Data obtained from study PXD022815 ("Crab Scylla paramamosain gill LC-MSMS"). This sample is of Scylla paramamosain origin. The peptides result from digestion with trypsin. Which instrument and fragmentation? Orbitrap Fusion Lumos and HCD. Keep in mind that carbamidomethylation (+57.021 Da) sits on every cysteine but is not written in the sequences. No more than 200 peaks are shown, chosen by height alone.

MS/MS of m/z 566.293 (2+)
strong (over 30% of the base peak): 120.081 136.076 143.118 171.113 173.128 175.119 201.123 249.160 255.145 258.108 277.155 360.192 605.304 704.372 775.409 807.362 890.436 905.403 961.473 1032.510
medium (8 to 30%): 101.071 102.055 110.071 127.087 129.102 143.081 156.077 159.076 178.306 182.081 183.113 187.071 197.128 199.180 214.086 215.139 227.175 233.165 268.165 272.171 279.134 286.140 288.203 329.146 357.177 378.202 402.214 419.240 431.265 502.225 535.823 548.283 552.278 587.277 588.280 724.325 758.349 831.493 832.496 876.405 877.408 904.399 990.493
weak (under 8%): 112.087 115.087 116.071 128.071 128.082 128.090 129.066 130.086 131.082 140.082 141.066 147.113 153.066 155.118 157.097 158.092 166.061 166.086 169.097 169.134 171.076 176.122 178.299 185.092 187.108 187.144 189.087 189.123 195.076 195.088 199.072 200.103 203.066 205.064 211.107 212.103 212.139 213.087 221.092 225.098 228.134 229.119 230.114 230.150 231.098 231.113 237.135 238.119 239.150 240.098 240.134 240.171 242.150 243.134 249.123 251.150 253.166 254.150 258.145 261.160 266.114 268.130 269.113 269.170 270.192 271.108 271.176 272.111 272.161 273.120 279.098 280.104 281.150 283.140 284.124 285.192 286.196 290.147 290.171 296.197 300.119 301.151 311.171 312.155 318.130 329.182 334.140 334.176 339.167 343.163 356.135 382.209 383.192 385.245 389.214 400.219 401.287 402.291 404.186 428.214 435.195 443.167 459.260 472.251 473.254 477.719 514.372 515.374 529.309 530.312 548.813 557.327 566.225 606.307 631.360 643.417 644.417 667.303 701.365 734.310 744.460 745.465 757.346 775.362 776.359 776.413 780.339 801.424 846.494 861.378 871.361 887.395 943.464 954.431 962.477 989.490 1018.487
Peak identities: {"102.06": "Imm-E", "112.09": "Imm-R-NH3", "115.09": "int. AA-CO", "120.08": "Imm-F", "129.10": "int. VG-CO", "143.08": "int. AA", "143.12": "a2", "157.10": "int. VG", "158.09": "y1-NH3", "159.08": "int. AD-CO", "171.11": "b2", "175.12": "y1", "176.12": "y1 13C", "187.07": "int. AD", "228.13": "int. AVG", "242.15": "b3", "255.15": "y2-NH3", "258.11": "int. AAD", "272.17": "y2", "286.14": "int. DAV", "329.15": "int. AADA", "329.18": "a4", "334.14": "int. GEF", "339.17": "b4-H2O", "343.16": "int. DAVG", "357.18": "b4", "400.22": "a5", "402.21": "y3-NH3", "419.24": "y3", "428.21": "b5", "548.28": "y4", "588.28": "y5-NH3", "605.30": "y5", "606.31": "y5 13C", "704.37": "y6", "775.41": "y7", "776.41": "y7 13C", "890.44": "y8", "943.46": "y9-H2O", "961.47": "y9", "962.48": "y9 13C", "1032.51": "y10"}
Sequence: VAADAVGEFPR 99%
Cleavages seen: 10 of 10; Protein match: Carbonic anhydrase (O3P69_006338, A0AAW0U2T6); Location: 225-235; Protein's organism: Scylla paramamosain; Measured neutral mass: 1130.571 Da; Peptide ends: one end was not made by the enzyme; Residues the ladder does not order: none